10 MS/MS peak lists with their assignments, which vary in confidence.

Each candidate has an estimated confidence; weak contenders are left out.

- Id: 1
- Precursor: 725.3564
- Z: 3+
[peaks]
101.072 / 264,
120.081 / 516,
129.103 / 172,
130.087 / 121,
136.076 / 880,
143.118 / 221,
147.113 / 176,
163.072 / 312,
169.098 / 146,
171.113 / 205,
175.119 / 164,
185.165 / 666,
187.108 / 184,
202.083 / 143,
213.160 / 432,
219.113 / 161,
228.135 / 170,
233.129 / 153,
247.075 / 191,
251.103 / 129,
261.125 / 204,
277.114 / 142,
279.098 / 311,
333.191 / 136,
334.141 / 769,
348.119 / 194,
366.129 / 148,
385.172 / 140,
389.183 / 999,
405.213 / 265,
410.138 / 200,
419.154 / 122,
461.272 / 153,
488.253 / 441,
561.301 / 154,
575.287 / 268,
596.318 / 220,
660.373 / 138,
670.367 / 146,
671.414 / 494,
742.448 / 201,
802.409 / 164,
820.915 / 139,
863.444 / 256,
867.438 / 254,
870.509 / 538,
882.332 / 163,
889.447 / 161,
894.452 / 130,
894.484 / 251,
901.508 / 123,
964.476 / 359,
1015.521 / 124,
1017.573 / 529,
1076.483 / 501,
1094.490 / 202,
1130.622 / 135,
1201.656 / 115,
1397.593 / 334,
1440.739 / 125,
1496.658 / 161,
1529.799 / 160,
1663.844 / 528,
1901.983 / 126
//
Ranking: {"MDYVPEVSHVDQAIQDGIR picked at isotope +2": "30%"}
Identified fragments: y1 at 175.119, y9 at 1015.521, y15 at 1663.844, b2 at 247.075, b3 at 410.138, immonium Q at 101.072, immonium Y at 136.076

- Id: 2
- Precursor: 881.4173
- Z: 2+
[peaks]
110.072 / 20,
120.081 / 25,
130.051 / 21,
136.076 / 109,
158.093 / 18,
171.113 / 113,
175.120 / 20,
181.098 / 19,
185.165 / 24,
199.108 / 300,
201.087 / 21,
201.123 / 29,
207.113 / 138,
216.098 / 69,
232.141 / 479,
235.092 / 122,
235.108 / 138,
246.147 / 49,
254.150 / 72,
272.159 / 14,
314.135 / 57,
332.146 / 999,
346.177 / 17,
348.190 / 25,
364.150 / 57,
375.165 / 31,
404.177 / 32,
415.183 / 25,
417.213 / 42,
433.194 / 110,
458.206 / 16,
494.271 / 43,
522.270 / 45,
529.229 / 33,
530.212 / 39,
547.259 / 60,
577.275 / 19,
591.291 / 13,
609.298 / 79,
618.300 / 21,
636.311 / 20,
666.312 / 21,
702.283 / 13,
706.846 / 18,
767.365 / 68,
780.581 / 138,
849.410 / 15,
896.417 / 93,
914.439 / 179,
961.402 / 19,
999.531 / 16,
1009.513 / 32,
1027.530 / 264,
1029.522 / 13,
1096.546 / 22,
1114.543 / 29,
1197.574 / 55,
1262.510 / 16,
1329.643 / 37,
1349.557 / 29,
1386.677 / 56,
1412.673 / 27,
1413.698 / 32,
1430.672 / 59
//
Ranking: {"VLDGHSGTFISTNTPTD": "99%"}
Matched intensity: 65% | Cleavage: one end was not made by the enzyme
Identified fragments: y2 at 235.092, y3 at 332.146, y4 at 433.194, b5 at 522.270, b6 at 609.298, b7 at 666.312, b8 at 767.365, b9 at 914.439, b10 at 1027.530, b11 at 1114.543, b13 at 1329.643, b14 at 1430.672, y3-H2O at 314.135, y4-H2O at 415.183, y5-H2O at 529.229, y5-NH3 at 530.212, b6-H2O at 591.291, b9-H2O at 896.417, b10-H2O at 1009.513, b11-H2O at 1096.546, b12-H2O at 1197.574, b14-H2O at 1412.673, b14-H2O 2+ at 706.846, a2 at 185.165, a5 at 494.271, a10 at 999.531, int TP-CO at 171.113, int TP-H2O at 181.098, int TP at 199.108, int IS at 201.123, int TN at 216.098, int FIS at 348.190, int STNT at 404.177, immonium H at 110.072, immonium F at 120.081

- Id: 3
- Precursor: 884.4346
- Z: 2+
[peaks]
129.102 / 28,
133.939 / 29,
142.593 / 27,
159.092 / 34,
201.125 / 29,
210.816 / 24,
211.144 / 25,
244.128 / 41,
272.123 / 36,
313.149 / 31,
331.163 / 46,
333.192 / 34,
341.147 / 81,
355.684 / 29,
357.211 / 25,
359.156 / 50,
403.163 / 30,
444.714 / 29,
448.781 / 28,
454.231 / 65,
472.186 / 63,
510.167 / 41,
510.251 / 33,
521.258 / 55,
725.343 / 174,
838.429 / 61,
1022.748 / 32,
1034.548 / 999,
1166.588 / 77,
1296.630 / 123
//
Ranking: {"LSN[Deamidated]GVMMPVLGFGMWK": "90%"}
Matched intensity: 72%
Identified fragments: y2 at 333.192, y4 at 521.258, y6 at 725.343, y7 at 838.429, y9 at 1034.548, y11 at 1296.630, b2 at 201.125, y1-H2O at 129.102, b5-H2O at 454.231, int N[Deamidated]GV at 272.123, int SN[Deamidated]GV at 359.156, int N[Deamidated]GVM at 403.163, immonium W at 159.092

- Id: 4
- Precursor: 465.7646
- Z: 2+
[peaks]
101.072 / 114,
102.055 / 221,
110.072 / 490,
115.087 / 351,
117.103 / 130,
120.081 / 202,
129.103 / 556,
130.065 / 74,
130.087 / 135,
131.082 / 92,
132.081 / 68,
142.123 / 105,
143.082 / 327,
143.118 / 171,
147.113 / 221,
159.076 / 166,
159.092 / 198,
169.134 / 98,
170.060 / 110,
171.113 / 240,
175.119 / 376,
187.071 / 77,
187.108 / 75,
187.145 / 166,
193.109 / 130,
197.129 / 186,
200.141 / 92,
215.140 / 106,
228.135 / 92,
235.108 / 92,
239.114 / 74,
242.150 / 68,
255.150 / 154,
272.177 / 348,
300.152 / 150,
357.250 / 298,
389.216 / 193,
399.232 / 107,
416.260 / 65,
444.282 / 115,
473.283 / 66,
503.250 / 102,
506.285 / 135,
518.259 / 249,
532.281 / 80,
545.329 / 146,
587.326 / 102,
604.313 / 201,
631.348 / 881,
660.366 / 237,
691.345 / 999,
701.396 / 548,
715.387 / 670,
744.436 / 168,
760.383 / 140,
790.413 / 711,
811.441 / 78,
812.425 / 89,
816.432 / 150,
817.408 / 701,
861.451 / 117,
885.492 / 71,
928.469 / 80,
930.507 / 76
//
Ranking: {"LTGANALNR picked at isotope +1": "80%"}
Identified fragments: y1 at 175.119, y4 at 473.283, y5 at 587.326, y7 at 715.387, y8 at 816.432, b2 at 215.140, b2-H2O at 197.129, a2 at 187.145

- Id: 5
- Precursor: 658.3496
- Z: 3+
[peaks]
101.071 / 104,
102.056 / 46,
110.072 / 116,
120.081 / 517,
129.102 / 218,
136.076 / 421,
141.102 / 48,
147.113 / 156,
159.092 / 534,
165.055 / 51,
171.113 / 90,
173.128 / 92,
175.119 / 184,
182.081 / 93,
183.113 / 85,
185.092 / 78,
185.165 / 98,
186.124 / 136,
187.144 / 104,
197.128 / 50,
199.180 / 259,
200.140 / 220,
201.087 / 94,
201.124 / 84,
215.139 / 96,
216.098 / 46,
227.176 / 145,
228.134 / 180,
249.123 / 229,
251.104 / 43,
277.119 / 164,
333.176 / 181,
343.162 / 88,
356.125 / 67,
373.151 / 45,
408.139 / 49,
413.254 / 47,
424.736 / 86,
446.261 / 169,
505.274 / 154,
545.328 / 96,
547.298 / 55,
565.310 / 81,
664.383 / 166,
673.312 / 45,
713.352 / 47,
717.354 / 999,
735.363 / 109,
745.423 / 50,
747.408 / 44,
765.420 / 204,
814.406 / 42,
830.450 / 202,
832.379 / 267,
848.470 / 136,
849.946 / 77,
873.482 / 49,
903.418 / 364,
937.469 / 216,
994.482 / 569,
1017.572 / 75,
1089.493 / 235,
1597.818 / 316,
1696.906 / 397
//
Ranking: {"LGAHSVVTTLGGN[Deamidated]GYVIGEK": "85%"}
Matched intensity: 32%
Identified fragments: y1 at 147.113, y3 at 333.176, y4 at 446.261, y5 at 545.328, y9 at 937.469, y10 at 994.482, b2 at 171.113, b6 at 565.310, b7 at 664.383, b8 at 765.420, b12 2+ at 547.298, y1-H2O at 129.102, b8-H2O at 747.408, b9-H2O at 848.470, b9-H2O 2+ at 424.736, int LGG at 228.134, int LGGN[Deamidated] at 343.162, immonium E at 102.056, immonium H at 110.072, immonium Y at 136.076

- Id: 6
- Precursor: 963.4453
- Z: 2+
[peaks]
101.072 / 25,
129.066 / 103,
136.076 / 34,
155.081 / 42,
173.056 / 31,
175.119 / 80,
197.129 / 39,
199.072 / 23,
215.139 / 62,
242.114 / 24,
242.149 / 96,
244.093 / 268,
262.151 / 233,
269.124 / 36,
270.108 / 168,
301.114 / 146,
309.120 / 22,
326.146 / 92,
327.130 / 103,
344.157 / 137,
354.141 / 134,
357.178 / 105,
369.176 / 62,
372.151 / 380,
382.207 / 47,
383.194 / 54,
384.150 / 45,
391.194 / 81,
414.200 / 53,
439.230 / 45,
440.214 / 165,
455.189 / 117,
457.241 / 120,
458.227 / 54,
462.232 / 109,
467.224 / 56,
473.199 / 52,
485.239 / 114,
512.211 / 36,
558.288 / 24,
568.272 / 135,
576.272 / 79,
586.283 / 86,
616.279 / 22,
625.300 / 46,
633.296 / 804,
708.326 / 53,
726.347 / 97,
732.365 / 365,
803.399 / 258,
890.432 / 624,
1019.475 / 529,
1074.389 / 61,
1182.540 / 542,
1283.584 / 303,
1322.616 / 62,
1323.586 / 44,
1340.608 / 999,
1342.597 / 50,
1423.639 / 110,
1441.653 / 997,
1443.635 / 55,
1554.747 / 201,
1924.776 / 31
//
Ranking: {"QAGSLEGMPM[Oxidation]QAFNC[Carbamidomethyl]LR": "60%", "QAGSLEGM[Oxidation]PMQAFNC[Carbamidomethyl]LR": "25%"}
The doubt is over which residue is modified.
Identified fragments for the first candidate: y1 at 175.119, b4 at 344.157, b5 at 457.241, b6 at 586.283, b4-H2O at 326.146, b4-NH3 at 327.130, b5-H2O at 439.230, b5-NH3 at 440.214, b6-H2O at 568.272, b7-H2O at 625.300, a1 at 101.072, a6 at 558.288

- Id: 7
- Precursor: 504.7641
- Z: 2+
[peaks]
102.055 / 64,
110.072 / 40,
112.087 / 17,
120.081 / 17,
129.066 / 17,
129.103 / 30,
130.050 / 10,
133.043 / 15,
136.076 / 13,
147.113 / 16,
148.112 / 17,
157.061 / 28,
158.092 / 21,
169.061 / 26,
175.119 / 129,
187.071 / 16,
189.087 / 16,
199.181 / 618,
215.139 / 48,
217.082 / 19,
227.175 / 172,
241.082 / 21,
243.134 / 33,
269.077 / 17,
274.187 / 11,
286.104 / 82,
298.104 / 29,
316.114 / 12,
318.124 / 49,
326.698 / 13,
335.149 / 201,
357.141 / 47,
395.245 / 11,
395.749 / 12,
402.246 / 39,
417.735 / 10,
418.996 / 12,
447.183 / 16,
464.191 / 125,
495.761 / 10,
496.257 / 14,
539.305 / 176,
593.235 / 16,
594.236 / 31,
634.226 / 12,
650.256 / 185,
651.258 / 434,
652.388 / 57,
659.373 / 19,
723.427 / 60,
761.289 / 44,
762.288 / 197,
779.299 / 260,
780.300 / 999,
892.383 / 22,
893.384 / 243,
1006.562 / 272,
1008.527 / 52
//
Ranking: {"[Formyl]-QEAIHQVR": "40%"}
Identified fragments: y1 at 175.119, y2 at 274.187, y3 at 402.246, y4 at 539.305, y5 at 652.388, y5 2+ at 326.698, y6 at 723.427, b1 at 157.061, b2 at 286.104, b3 at 357.141, y1-NH3 at 158.092, y7-H2O 2+ at 417.735, b2-NH3 at 269.077, a1 at 129.066, p-H2O 2+ at 495.761, p-NH3 2+ at 496.257, p at 1008.527, immonium E at 102.055, immonium H at 110.072, immonium R-NH3 at 112.087

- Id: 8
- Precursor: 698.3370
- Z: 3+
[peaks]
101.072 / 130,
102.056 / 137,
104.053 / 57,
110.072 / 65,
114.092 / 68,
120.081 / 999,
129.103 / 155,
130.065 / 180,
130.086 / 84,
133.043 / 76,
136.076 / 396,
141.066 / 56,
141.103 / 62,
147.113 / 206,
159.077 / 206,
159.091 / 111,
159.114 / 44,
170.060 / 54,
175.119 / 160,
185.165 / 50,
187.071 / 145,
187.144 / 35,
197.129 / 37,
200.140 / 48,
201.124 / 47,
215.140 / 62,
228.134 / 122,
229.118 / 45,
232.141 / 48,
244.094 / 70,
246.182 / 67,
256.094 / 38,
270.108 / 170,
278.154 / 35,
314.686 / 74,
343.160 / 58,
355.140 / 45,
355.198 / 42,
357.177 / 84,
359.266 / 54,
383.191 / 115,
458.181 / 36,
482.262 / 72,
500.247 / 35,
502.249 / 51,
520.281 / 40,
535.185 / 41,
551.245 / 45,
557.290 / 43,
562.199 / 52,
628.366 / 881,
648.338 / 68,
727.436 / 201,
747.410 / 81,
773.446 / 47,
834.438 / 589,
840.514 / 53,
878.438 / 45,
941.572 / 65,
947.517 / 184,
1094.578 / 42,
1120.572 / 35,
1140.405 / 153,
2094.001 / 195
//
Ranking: {"GEYDSAITC[Carbamidomethyl]FLSVQELMK picked at isotope +2": "90%"}
Matched intensity: 52%
Identified fragments: y1 at 147.113, y2 at 278.154, y4 at 520.281, y5 at 648.338, y6 at 747.410, y7 at 834.438, y8 at 947.517, y9 at 1094.578, b2 at 187.071, y1-H2O at 129.103, y1-NH3 at 130.086, a2 at 159.077, int IT-CO at 187.144, int IT-H2O at 197.129, int VQ-CO at 200.140, int LS at 201.124, int IT at 215.140, int VQ at 228.134, int VQE at 357.177, immonium Q at 101.072, immonium E at 102.056, immonium M at 104.053, immonium F at 120.081, immonium C(cam) at 133.043, immonium Y at 136.076

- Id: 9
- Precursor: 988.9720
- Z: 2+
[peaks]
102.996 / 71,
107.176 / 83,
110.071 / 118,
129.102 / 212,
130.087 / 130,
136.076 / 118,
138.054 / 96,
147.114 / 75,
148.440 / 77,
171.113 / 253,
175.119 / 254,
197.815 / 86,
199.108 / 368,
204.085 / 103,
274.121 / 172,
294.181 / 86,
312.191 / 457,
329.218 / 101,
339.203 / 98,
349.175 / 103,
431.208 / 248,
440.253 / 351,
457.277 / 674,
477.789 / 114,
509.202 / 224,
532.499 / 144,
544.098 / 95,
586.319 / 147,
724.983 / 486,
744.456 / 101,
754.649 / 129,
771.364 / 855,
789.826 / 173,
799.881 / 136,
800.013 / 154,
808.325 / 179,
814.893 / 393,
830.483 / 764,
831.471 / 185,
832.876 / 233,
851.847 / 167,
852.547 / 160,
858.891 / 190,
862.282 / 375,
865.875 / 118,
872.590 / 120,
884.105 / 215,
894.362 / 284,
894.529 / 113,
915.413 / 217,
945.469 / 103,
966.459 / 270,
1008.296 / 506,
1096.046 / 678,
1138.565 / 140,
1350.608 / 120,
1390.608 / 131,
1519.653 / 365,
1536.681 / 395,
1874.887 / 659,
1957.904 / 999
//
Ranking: {"TPLQGESYENRDEPNVK picked at isotope +1": "99%"}
Matched intensity: 34%
Identified fragments: y1 at 147.114, y4 at 457.277, y5 at 586.319, y11 at 1350.608, y13 at 1536.681, y14 2+ at 832.876, y16 at 1874.887, b2 at 199.108, b3 at 312.191, b4 at 440.253, b12 at 1390.608, b13 at 1519.653, b15 2+ at 865.875, b16 2+ at 915.413, y1-H2O at 129.102, y1-NH3 at 130.087, b3-H2O at 294.181, a2 at 171.113, int PLQ at 339.203, immonium Y at 136.076

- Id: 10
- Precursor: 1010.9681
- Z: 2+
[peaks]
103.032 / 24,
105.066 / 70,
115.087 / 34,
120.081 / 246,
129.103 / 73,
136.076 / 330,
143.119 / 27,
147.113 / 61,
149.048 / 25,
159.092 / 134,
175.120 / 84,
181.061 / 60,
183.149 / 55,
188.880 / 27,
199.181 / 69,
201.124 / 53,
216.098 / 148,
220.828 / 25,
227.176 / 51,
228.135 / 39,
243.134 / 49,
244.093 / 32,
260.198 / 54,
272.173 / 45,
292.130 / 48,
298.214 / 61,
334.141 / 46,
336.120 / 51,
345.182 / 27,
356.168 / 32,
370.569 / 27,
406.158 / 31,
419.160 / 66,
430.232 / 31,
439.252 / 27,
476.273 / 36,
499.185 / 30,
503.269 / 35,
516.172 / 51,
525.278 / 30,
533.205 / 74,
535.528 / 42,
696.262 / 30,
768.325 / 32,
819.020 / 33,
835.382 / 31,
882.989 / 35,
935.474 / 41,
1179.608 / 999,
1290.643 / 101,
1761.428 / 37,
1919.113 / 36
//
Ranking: {"SQN[Deamidated]GYYQPFSQLMSELK": "75%"}
Identified fragments: y1 at 147.113, y2 at 260.198, y4 at 476.273, y8 at 935.474, y10 at 1179.608, b2 at 216.098, y1-H2O at 129.103, y11-NH3 at 1290.643, b5-H2O at 533.205, b6-H2O at 696.262, int EL at 243.134, int QN[Deamidated] at 244.093, int YQ at 292.130, int N[Deamidated]GY at 336.120, int N[Deamidated]GYY at 499.185, immonium F at 120.081, immonium Y at 136.076

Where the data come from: Sample origin: Trypanosoma brucei. The proteins had been digested by trypsin. Recorded on Q Exactive. Charge deconvolution was applied to those fragments whose charge was readable.